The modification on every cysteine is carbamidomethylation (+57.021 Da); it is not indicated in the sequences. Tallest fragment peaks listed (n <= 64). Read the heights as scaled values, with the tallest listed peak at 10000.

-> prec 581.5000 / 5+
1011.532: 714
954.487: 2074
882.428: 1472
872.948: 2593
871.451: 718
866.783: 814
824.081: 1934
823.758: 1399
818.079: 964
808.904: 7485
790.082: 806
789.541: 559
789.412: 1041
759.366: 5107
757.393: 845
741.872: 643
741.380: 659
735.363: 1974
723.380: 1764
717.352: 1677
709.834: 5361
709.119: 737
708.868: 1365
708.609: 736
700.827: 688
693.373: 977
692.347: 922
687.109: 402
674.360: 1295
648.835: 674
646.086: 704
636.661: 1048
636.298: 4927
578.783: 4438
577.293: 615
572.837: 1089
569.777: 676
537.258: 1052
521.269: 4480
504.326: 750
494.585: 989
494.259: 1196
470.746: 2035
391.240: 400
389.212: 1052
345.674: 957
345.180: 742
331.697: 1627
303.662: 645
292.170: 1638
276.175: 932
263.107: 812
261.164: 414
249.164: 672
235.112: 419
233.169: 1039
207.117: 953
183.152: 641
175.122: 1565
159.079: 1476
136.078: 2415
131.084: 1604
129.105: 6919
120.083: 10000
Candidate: KTILNN[Deamidated]GKTCRVVFDDTYDRSMLR (0.60); alternatively KTILNNGKTCRVVFDDTYDRSMLR picked at isotope +1 (0.15); alternatively KTILN[Deamidated]NGKTCRVVFDDTYDRSMLR (0.10)
Protein's organism: Homo sapiens | Neutral mass: 2902.464 Da
Explained peaks (top candidate): 175.122 y1 | 331.697 y5(2+) | 389.212 y6(2+) | 470.746 y7(2+) | 521.269 y8(2+) | 578.783 y9(2+) | 636.298 y10(2+) | 709.834 y11(2+) | 759.366 y12(2+) | 808.904 y13(2+) | 569.777 y9-18(2+) | 700.827 y11-18(2+) | 235.112 int(FD-28) | 263.107 int(FD) | 120.083 immonium F | 136.078 immonium Y

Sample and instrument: Sample origin: Homo sapiens. The data were collected using HCD fragmentation.